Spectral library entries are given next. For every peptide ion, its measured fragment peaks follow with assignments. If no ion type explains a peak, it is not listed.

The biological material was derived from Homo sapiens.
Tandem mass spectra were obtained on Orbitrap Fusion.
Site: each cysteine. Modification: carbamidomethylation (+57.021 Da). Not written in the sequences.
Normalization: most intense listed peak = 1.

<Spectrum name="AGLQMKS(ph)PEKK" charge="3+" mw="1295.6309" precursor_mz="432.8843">
<MZ>129.065 129.101 130.085 147.111 242.148 257.194 275.205 483.293 501.295 535.797 564.309 570.313 698.414 829.450</MZ>
<I>0.16 1.00 0.23 0.23 0.14 0.08 0.19 0.12 0.27 0.09 0.26 0.29 0.12 0.14</I>
<annotation>"b2" "y1-H2O" "y1-NH3" "y1" "b3" "y2-H2O" "y2" "y4-H2O" "y4" "y9-H3PO4++" "y10-H3PO4++" "y5-H3PO4" "y6-H3PO4" "y7-H3PO4"</annotation>
</Spectrum>
Conf.: 99%

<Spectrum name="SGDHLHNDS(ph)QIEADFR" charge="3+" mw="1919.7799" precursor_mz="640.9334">
<MZ>175.118 223.155 251.150 305.160 322.187 369.152 381.170 397.145 437.213 438.683 473.194 508.251 510.228 523.225 537.223 593.761 619.286 637.293 647.289 750.378 761.336 861.409 876.357 945.374 947.453 1073.433</MZ>
<I>0.10 0.06 0.23 0.04 1.00 0.05 0.08 0.08 0.07 0.20 0.24 0.20 0.10 0.17 0.45 0.06 0.14 0.66 0.16 0.26 0.05 0.07 0.07 0.09 0.07 0.12</I>
<annotation>"y1" "HL-CO internal" "HL internal" "y2-NH3" "y2" "a4" "b7++" "b4" "y3" "b8++" "b9-H3PO4++" "y4" "b5" "y8++" "b10-H3PO4++" "b11-H3PO4++" "y5-H2O" "y5" "b6" "y6" "b7" "y7-NH3" "b8" "b9-H3PO4" "y8-H3PO4" "b10-H3PO4"</annotation>
</Spectrum>
Conf.: 99%

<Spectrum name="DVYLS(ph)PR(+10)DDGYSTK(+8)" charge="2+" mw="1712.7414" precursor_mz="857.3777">
<MZ>136.076 137.116 155.127 187.108 215.103 231.061 238.164 256.175 343.207 378.167 528.759 619.812 678.320 701.343 750.876 808.391 938.459 1038.493 1053.486 1056.508 1110.504 1125.528 1238.612 1273.570 1360.601 1401.673 1461.649 1462.645</MZ>
<I>0.19 0.09 0.12 0.19 0.09 0.03 0.04 0.14 0.12 0.08 0.07 0.11 0.04 0.21 0.12 1.00 0.05 0.03 0.10 0.16 0.03 0.06 0.08 0.07 0.06 0.06 0.04 0.04</I>
<annotation>"Imm-Y" "y1-H2O" "y1" "a2" "b2" "DD internal" "y2-H2O" "y2" "y3" "b3" "y9++" "y11-H3PO4++" "y6" "y12-H3PO4++" "y13-H3PO4++" "precursor-H3PO4++" "b8-H3PO4" "y9-H2O" "b9-H3PO4" "y9" "b10-H3PO4" "y10-H3PO4" "y11-H3PO4" "b11-H3PO4" "b12-H3PO4" "y12-H3PO4" "b13-H3PO4" "b13-H3PO4 isotope"</annotation>
</Spectrum>
Conf.: 99%